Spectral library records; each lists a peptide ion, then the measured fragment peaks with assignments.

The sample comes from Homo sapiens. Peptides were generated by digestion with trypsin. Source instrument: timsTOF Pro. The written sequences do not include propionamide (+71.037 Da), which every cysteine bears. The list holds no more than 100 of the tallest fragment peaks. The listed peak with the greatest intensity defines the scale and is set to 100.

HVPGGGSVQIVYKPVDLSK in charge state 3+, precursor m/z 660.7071
1743.960=100 (y17)
1707.929=12
1581.834=8
1290.743=6
1273.729=7
1195.636=6
1094.597=5
1086.592=5
1048.609=15 (y9)
1048.582=6
1036.594=5
1031.582=5 (b11)
958.504=15
950.542=19 (y8 isotope)
949.534=17 (y8)
932.530=5
932.503=5 (b10)
864.491=7
864.435=6
864.005=6
863.972=15 (y17-NH3^2)
863.469=4 (y17-H2O^2)
858.532=5
823.975=6 (y16^2)
820.407=10
819.405=9 (b9)
815.480=7
808.448=10 (b16-H2O^2)
799.428=5
795.462=8 (y15^2)
795.435=25
786.471=31 (y7)
778.448=7
778.379=4
766.932=10 (y14^2)
752.441=5
734.445=5
728.400=4
707.372=5
698.395=7
697.367=25
696.371=21
691.355=14 (b8)
685.910=4 (y12-H2O^2)
685.379=4
684.361=5
682.350=4
669.418=14
668.365=11
658.375=56 (y6)
653.327=5
645.388=5 (y11^2)
637.871=4
636.365=6 (y11-H2O^2)
633.291=5
618.904=7
608.345=6
593.288=10
592.287=6 (b7)
583.285=23
573.807=4
571.363=5
556.765=5
556.343=13
556.292=4
554.346=6
540.799=4
537.233=4
530.294=5
523.215=4
512.275=7 (internal-PVDLS)
505.249=8 (b6)
497.251=5
489.267=4
462.260=13 (y4)
457.275=12
448.750=5
440.256=4 (internal-KPVD)
437.232=7
437.215=21
429.215=4
428.267=8
427.230=12
423.190=14
416.223=4
409.220=17
397.217=4
379.239=5
367.201=4
356.160=12 (internal-PGGGS)
347.232=8 (y3)
347.177=4
325.224=6 (internal-KPV)
321.123=6
312.156=5 (internal-PVD)
310.171=4
285.161=5
271.134=4
237.138=4 (b2)
209.140=5 (a2)
Estimated confidence: very strong

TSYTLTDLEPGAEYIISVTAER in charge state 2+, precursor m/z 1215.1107
2430.137=74
2429.195=100 (p)
2411.148=26
2244.031=3
2241.130=4 (y20)
2079.041=8
1757.850=5
1648.882=2
1586.762=2
1584.808=1
1534.768=10 (y14)
1469.712=2
1407.770=3
1405.729=44 (y13)
1378.623=1 (b13)
1320.592=4
1308.676=3 (y12)
1281.652=3
1249.583=5 (b12)
1210.609=4
1210.084=1
1209.789=1
1207.109=2
1206.631=1
1194.571=3
1191.565=1
1178.576=1
1178.546=2 (b11)
1149.496=8
1134.033=2
1111.538=7
1067.998=1
1051.576=10 (y9)
1035.500=3
1024.484=51 (b9)
1007.475=15
1006.467=11 (b9-H2O)
996.484=7 (a9)
990.467=1
989.526=2
988.467=9
913.492=2
913.405=2
911.400=3
905.430=4
895.439=13 (b8)
893.380=1
889.519=4
888.503=3 (y8)
877.429=14 (b8-H2O)
866.379=1
861.423=2
859.416=4
844.402=1
809.404=1
795.397=2
794.391=1
782.355=13 (b7)
775.432=12 (y7)
775.399=1
768.406=1
764.340=4 (b7-H2O)
756.382=3
746.338=2
713.360=1
674.351=2
667.325=5 (b6)
663.341=2
662.350=19 (y6)
649.322=4 (b6-H2O)
631.314=7
630.326=4
613.330=1
576.311=2
575.319=5 (y5)
572.288=2
566.284=10 (b5)
548.271=9 (b5-H2O)
544.299=2
539.287=1
531.255=3
530.262=3
525.308=1
521.258=2
515.217=2
509.226=1
494.294=5
477.262=1
477.247=5
476.251=5 (y4)
474.239=1
453.202=4 (b4)
436.189=1
435.191=3 (b4-H2O)
431.212=1 (internal-TLTD)
426.243=1
419.140=1
376.205=1
355.231=2
341.220=1
Estimated confidence: very strong

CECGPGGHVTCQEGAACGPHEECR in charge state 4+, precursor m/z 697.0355
2784.099=24
2766.073=5
2666.074=16
2649.039=4
2645.043=4
2595.022=5
2483.102=4
2482.015=58 (y22)
2463.990=11 (y22-H2O)
2362.000=4
2307.983=41 (y21)
2250.955=39 (y20)
2233.948=6 (y20-NH3)
2153.882=9 (y19)
2096.878=5 (y18)
1803.722=25 (y15)
1785.701=3 (y15-H2O)
1702.676=11 (y14)
1511.605=5 (y13-NH3)
1393.674=55
1382.578=5 (y12-H2O)
1357.561=4
1271.526=37 (y11)
1146.471=5
1143.463=4 (y9)
1109.462=4
1072.427=27 (y8)
1065.428=3 (b10-H2O)
975.361=4
971.423=3
963.399=6
954.389=3
952.386=3
951.898=5 (y16^2)
910.474=8
898.390=20
898.384=4 (y7)
891.386=4
890.683=3
890.365=4
889.031=4
885.485=5
862.342=7
843.362=4
841.367=16
841.359=4 (y6)
823.688=3
817.328=3
771.681=3
765.817=7
764.825=3 (y13^2)
763.325=4
763.285=3
751.371=6
744.311=11 (y5)
740.369=100
740.346=4
734.288=8
723.347=5
723.321=4
719.336=5
700.791=13 (y12^2)
689.302=3
687.805=6
681.283=4
661.273=6
654.310=28
652.297=3
644.333=4
643.321=4
636.299=5
634.762=6
626.315=37
613.254=3
608.304=3
608.259=10
607.251=3 (y4)
595.734=3
581.237=3
577.737=3
574.287=3
572.241=13 (y9^2)
553.734=3
551.278=3
541.228=7
525.228=4
492.204=3
484.206=5
478.212=3 (y3)
478.143=4 (b3)
468.180=3
466.196=5
450.234=3
450.147=4 (a3)
442.161=6 (b8^2)
431.234=3
406.185=4
349.167=6 (y2)
304.097=10 (b2)
276.103=7 (a2)
Estimated confidence: very strong

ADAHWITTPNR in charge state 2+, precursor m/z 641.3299
1284.483=6
1282.660=100
1280.475=7
1265.637=17
1124.470=6
1067.395=10
1024.529=45 (y8)
1023.518=10
1023.447=4
1008.521=3
994.533=3
983.402=6
980.379=4
967.532=4
967.520=26
967.461=4
896.489=5
890.454=4
887.471=32 (y7)
879.435=9
861.423=3
860.459=19
839.457=3
831.457=6
830.479=6
830.455=5
813.430=3
784.426=5
781.397=9
780.383=7
775.419=4
775.379=4
775.359=4
773.407=10
771.852=4
767.384=5
737.678=3
733.402=7
731.398=15
704.336=8
701.398=44 (y6)
694.335=8 (b6)
682.283=11
666.340=9 (a6)
664.293=5
660.349=3
660.328=3
651.351=11
633.420=3
633.292=5
632.336=5
631.817=8
623.301=7
622.819=4
621.315=4
617.640=3
610.790=6
594.334=4
588.312=13 (y5)
583.754=3
581.247=16 (b5)
576.732=6
567.742=3
567.723=3
562.190=5
559.226=4
553.280=8
553.254=16 (a5)
552.275=3
549.292=4
548.303=6
540.807=9
537.766=4
537.278=7
535.245=4
532.303=4
506.241=3
506.110=4
503.283=10
498.219=3
494.200=4
487.264=11 (y4)
470.235=4 (y4-NH3)
467.179=3
465.221=3
463.200=4
453.218=4
453.209=11
433.190=3
432.200=3
395.172=11 (b4)
386.213=4 (y3)
380.161=4
367.173=12 (a4)
358.122=3
355.112=3
328.110=4
324.125=4
311.133=5
241.086=4
Estimated confidence: very strong

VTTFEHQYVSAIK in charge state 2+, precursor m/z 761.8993
1525.719=39
1504.780=28
1486.761=18
1423.725=100 (y12)
1377.693=5 (b12 isotope)
1376.685=5 (b12)
1322.684=96
1322.669=16 (y11)
1264.604=24
1263.590=13 (b11)
1246.584=8 (b11-NH3)
1245.605=8 (b11-H2O)
1221.628=47 (y10)
1174.539=8 (b10-H2O)
1154.532=5
1146.587=5
1105.531=53 (b9)
1094.488=6
1093.568=5
1089.510=6
1074.561=67 (y9)
1010.479=4
1006.464=37 (b8)
992.488=6
988.443=6 (b8-H2O)
952.405=6
946.521=38
945.520=27 (y8)
910.476=6
909.438=5
906.415=8
887.403=5
843.402=22 (b7)
839.445=10
816.421=7
808.456=28 (y7)
807.353=8
799.410=13
792.451=6
779.348=6
754.867=13
744.338=13
740.845=5
732.367=13
717.870=5
715.369=5
715.343=39 (b6)
711.382=7
694.363=4
688.841=5 (b12^2)
687.342=29 (a6)
680.394=32 (y6)
653.339=8
652.833=4 (y11-H2O^2)
643.279=5
630.196=7
616.277=9
596.789=7 (b10^2)
593.822=5
593.806=5
588.285=27
587.789=16 (b10-H2O^2)
583.273=9
578.283=14 (b5)
577.779=5
574.274=5
568.775=9
560.267=6 (b5-H2O)
556.252=9
550.283=12
543.244=4
539.272=6
535.297=5
529.783=5
528.254=11 (internal-HQYV)
520.268=6
518.342=6
517.334=5 (y5)
517.246=7
516.738=5
515.236=10
514.240=5
507.228=5
489.733=14
485.724=6
473.261=6 (y8^2)
468.720=5
467.724=6
460.227=5
449.241=6 (b4)
439.808=7
432.262=5
432.213=6
431.236=19 (b4-H2O)
431.174=5
419.159=5
418.267=32 (y4)
284.165=12 (b3-H2O)
260.196=7 (y2)
222.139=6
Estimated confidence: very strong